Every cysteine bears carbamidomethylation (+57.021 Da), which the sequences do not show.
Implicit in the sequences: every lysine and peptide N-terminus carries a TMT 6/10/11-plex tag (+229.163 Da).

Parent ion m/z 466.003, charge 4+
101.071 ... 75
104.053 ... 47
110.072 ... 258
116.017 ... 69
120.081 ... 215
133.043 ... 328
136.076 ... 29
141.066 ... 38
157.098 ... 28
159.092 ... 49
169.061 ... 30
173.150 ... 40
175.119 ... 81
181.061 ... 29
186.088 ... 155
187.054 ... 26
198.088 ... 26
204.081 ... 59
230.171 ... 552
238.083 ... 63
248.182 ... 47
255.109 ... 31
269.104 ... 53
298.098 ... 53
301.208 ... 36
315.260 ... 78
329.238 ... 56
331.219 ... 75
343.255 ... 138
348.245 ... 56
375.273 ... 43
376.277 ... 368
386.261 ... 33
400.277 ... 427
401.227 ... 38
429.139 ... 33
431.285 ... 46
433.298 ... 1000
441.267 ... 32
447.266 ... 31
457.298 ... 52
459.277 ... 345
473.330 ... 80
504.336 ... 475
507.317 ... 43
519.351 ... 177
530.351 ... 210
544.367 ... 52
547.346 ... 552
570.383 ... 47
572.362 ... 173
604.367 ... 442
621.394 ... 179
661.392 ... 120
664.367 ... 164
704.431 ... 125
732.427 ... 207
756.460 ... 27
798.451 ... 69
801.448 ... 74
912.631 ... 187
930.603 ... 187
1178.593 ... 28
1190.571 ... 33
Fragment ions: 101.071 [imm(Q)] | 104.053 [imm(M)] | 110.072 [imm(H)] | 133.043 [imm(C(cam))] | 230.171 [cleaved tag] | 331.219 [b1+] | 376.277 [y1+] | 429.139 [int. MCH] | 431.285 [a2+] | 441.267 [b2-H2O+] | 459.277 [b2+] | 473.330 [y2+] | 530.351 [y3+] | 544.367 [a3+] | 572.362 [b3+] | 661.392 [y4+] | 798.451 [y5+] | 1190.571 [y8+]
Top hit: TQLVTMCHMGPK
Probability: 0.99
Alternatives: none in contention
Formula: C74[13C]8H139N19[15N]2O21S3 | Calculated monoisotopic mass: 1859.9826 Da | Intensity explained: 32% | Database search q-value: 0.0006 | Protein: Transcription elongation factor SPT6 (SUPT6H, Q7KZ85) | Residues: 1015-1026 | Measured neutral mass: 1859.983 Da

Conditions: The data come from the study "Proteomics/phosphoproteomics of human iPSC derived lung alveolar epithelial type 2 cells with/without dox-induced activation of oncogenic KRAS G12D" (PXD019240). Sample from Homo sapiens. Sample conditions: strain: iPSC line with NKX2-1 GFP and SFTPC tdTomato reporters; material: iPSC-derived alveolar epithelial type 2 cells; genotype: doxycycline-inducible KRAS G12D in AAVS1; extract: whole proteome; tmt mix: doxycycline vs vehicle. Cleavage enzyme: trypsin. What were the spectra measured on? Q Exactive HF-X. Fragments with a clear isotope pattern were recalculated as singly charged ions.